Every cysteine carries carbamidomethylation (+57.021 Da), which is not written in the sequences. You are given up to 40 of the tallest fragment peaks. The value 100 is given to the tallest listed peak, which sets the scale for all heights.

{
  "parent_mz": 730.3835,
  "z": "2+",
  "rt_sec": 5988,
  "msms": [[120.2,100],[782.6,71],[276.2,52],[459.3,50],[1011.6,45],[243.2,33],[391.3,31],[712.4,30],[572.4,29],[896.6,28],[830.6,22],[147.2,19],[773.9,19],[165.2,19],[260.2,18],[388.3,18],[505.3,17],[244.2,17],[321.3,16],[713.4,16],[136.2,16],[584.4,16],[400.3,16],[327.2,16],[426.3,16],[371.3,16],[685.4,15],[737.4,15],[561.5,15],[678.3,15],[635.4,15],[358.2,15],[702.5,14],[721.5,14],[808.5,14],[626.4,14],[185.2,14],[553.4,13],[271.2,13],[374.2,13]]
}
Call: [+42.0106]-MFQDNPLLAQLK
P(correct): 99%
Modified residues: acetylation on the N-terminus; Formula: C66H106N16O19S; Calculated monoisotopic mass: 1458.7541 Da; Explained intensity: 53%; Backbone bonds with an ion: 10 of 11; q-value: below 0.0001; Order not fixed by the main ion series: M1-F2
Peak identities: F immonium = 120.2 | y1 = 147.2 | y2-NH3 = 243.2 | y2 = 260.2 | b2 = 321.3 | y3-NH3 = 371.3 | y3 = 388.3 | y4 = 459.3 | y10-H2O++ = 561.5 | y5 = 572.4 | b5 = 678.3 | y6 = 685.4 | prec-H2O++ = 721.5 | y7 = 782.6 | y8 = 896.6 | y9 = 1011.6

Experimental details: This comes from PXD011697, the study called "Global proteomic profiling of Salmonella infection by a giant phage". Conditions of this sample: organism: Salmonella enterica serovar Typhimurium; material: cells; medium: M9CA medium with glucose. The digesting enzyme was trypsin. MS used: Orbitrap Fusion Lumos. Fragment masses are of low resolution, good to about 0.5 m/z.